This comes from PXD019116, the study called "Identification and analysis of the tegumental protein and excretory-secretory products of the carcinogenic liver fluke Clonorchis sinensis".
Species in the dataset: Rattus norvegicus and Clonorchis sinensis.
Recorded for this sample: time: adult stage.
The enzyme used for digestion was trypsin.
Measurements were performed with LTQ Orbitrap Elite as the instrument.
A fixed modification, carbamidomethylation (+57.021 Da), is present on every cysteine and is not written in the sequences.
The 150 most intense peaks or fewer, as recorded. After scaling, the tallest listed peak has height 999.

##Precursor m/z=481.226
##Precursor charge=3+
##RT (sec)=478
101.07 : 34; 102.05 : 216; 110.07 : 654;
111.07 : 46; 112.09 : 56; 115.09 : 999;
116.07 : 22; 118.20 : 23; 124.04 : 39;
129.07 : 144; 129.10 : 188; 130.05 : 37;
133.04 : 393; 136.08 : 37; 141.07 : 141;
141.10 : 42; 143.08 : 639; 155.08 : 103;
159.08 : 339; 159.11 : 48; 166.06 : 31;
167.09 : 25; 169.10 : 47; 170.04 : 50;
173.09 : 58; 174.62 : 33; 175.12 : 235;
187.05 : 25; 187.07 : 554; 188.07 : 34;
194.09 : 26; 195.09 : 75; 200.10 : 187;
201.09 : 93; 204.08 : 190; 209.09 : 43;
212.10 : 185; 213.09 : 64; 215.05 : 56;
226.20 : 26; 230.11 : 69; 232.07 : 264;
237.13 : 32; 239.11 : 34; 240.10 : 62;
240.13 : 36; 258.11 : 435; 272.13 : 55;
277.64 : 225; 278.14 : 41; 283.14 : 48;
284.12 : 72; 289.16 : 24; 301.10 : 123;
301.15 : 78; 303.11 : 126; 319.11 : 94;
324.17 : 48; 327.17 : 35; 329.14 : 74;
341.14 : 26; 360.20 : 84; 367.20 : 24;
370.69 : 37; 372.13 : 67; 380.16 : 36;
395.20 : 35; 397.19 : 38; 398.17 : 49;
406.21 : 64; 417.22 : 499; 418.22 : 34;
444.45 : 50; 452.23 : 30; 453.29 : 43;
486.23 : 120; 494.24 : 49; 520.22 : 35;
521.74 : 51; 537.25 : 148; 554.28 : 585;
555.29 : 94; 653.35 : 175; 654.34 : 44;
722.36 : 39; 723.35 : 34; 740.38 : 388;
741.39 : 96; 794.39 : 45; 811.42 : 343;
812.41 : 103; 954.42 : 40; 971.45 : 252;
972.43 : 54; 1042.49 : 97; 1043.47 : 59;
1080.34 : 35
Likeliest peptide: AAGEAACASVHGANR
Estimated confidence: 99%
Mods: only the fixed ones | Share of listed intensity explained: 81% | Organism: Clonorchis sinensis | Cleavage: one end was not made by the enzyme
Peak assignments: 101.07 internal AG-CO; 102.05 E immonium; 110.07 H immonium; 111.07 H immonium isotope; 112.09 R-NH3 immonium; 115.09 a2; 129.07 internal AG; 133.04 C(cam) immonium; 141.07 internal AS-H2O; 143.08 b2; 159.08 internal AS; 167.09 internal HG-CO; 173.09 internal EA-CO; 175.12 y1; 187.07 internal GE; 188.07 internal GE isotope; 195.09 internal HG; 200.10 b3; 201.09 internal EA; 204.08 internal AC-CO; 232.07 internal AC; 237.13 internal VH; 240.10 internal AGE-H2O; 258.11 internal AGE; 272.13 y2-NH3; 277.64 y5++; 289.16 y2; 301.10 internal CAS-H2O; 303.11 internal AAC; 319.11 internal CAS; 324.17 internal SVH; 327.17 y6++; 329.14 b4; 360.20 y3; 370.69 y7++; 395.20 internal ASVH; 406.21 y8++; 417.22 y4; 486.23 y9++; 521.74 y10++; 537.25 y5-NH3; 554.28 y5; 653.35 y6; 722.36 y7-H2O; 723.35 y7-NH3; 740.38 y7; 741.39 y7 isotope; 794.39 y8-NH3; 811.42 y8; 954.42 y9-NH3; 971.45 y9; 1042.49 y10